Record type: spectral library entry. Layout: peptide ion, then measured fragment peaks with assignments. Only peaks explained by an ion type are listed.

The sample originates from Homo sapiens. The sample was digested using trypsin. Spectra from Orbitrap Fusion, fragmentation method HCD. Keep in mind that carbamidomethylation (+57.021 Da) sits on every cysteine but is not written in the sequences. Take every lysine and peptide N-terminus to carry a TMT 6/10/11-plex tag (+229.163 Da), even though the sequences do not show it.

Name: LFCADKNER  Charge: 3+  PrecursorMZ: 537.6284
120.081 : 213 = immonium F
133.043 : 96 = immonium C(cam)
158.092 : 71 = y1-NH3
175.119 : 345 = y1
230.170 : 1000 = intact tag
315.259 : 146 = a1
343.256 : 229 = b1
388.233 : 311 = y4 2+
490.324 : 154 = b2
544.329 : 188 = int(ADK)
634.813 : 185 = y8 2+
650.352 : 127 = b3
718.880 : 100 = b8 2+
836.416 : 144 = b5
Probability correct: 95%

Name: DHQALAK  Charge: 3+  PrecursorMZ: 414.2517
172.108 : 34 = int(QA-CO)
200.103 : 48 = int(QA)
230.169 : 269 = intact tag
232.627 : 33 = b2-H2O 2+
241.631 : 210 = b2 2+
296.656 : 83 = b3-H2O 2+
297.149 : 40 = b3-NH3 2+
305.660 : 960 = b3 2+
332.174 : 23 = b4-H2O 2+
332.666 : 100 = b4-NH3 2+
341.179 : 295 = b4 2+
345.196 : 539 = b1
376.275 : 419 = y1
408.575 : 38 = precursor-NH3 3+
447.312 : 911 = y2
454.259 : 281 = a2
464.243 : 25 = b2-H2O
482.255 : 1000 = b2
560.394 : 422 = y3
582.318 : 29 = a3
610.312 : 145 = b3
631.432 : 250 = y4
681.345 : 70 = b4
Probability correct: 99%

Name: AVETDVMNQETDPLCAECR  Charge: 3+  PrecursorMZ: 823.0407
133.043 : 24 = immonium C(cam)
158.092 : 28 = y1-NH3
175.119 : 81 = y1
183.149 : 78 = int(PL-CO)
211.143 : 42 = int(PL)
213.087 : 27 = int(DP)
217.082 : 23 = int(TD)
230.170 : 87 = intact tag
243.108 : 63 = int(NQ)
246.091 : 57 = int(MN)
258.108 : 27 = int(QE)
301.207 : 89 = b1
318.123 : 42 = y2-NH3
335.149 : 167 = y2
361.118 : 26 = int(CAE)
371.173 : 57 = int(PLC)
400.276 : 104 = b2
453.198 : 34 = y7 2+
464.191 : 49 = y3
529.318 : 124 = b3
535.229 : 96 = y4
571.253 : 29 = int(PLCAE)
630.365 : 50 = b4
678.233 : 34 = y5-NH3
695.258 : 195 = y5
727.386 : 40 = b5-H2O
745.392 : 1000 = b5
808.341 : 69 = y6
844.461 : 456 = b6
888.369 : 41 = y7-NH3
905.396 : 771 = y7
975.502 : 176 = b7
1020.424 : 71 = y8
1089.548 : 67 = b8
1121.466 : 121 = y9
1232.512 : 23 = y10-H2O
1250.516 : 65 = y10
Probability correct: 99%

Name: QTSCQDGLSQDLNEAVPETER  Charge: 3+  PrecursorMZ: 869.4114
133.043 : 68 = immonium C(cam)
175.119 : 326 = y1
201.124 : 60 = int(LS)
216.098 : 165 = int(SQ)
230.169 : 262 = intact tag
244.092 : 241 = int(QD)
315.130 : 64 = int(NEA)
328.151 : 59 = int(PET)
331.125 : 151 = int(SQD)
358.228 : 140 = b1
405.208 : 153 = y3
457.194 : 53 = int(PETE)
546.308 : 154 = b3
614.274 : 180 = y5-NH3
631.303 : 1000 = y5
678.341 : 64 = a4
706.338 : 161 = b4
730.375 : 166 = y6
801.412 : 207 = y7
834.400 : 100 = b5
912.437 : 59 = y8-H2O
930.451 : 131 = y8
949.424 : 334 = b6
1006.447 : 496 = b7
1044.488 : 230 = y9
1091.530 : 179 = a8
1119.528 : 292 = b8
1157.584 : 69 = y10
1206.561 : 95 = b9
1272.597 : 99 = y11
1449.645 : 76 = b11
1487.690 : 98 = y13
Probability correct: 99%

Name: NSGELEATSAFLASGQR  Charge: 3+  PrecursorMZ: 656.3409
120.080 : 319 = immonium F
155.081 : 35 = int(AT-H2O)
158.093 : 55 = y1-NH3
159.076 : 46 = int(SA)
173.092 : 60 = int(AT)
175.118 : 172 = y1
186.087 : 45 = int(GQ)
191.118 : 30 = int(AF-CO)
219.112 : 30 = int(AF)
230.169 : 65 = intact tag
233.165 : 69 = int(FL-CO)
243.134 : 94 = int(EL)
261.160 : 49 = int(FL)
273.120 : 29 = int(SGQ)
286.151 : 44 = y2-NH3
306.145 : 34 = int(SAF)
343.172 : 32 = y3-NH3
344.213 : 55 = b1
360.199 : 115 = y3
431.240 : 49 = b2
447.231 : 233 = y4
488.266 : 105 = b3
501.243 : 49 = y5-NH3
518.267 : 482 = y5
589.310 : 92 = a4
617.308 : 1000 = b4
631.350 : 335 = y6
702.395 : 54 = a5
712.388 : 31 = b5-H2O
730.392 : 600 = b5
778.420 : 392 = y7
831.443 : 83 = y8-H2O
849.456 : 215 = y8
859.434 : 556 = b6
930.471 : 224 = b7
936.487 : 237 = y9
1013.509 : 32 = b8-H2O
1037.532 : 108 = y10
1100.543 : 59 = b9-H2O
1108.567 : 67 = y11
1171.578 : 33 = b10-H2O
1189.583 : 39 = b10
Probability correct: 99%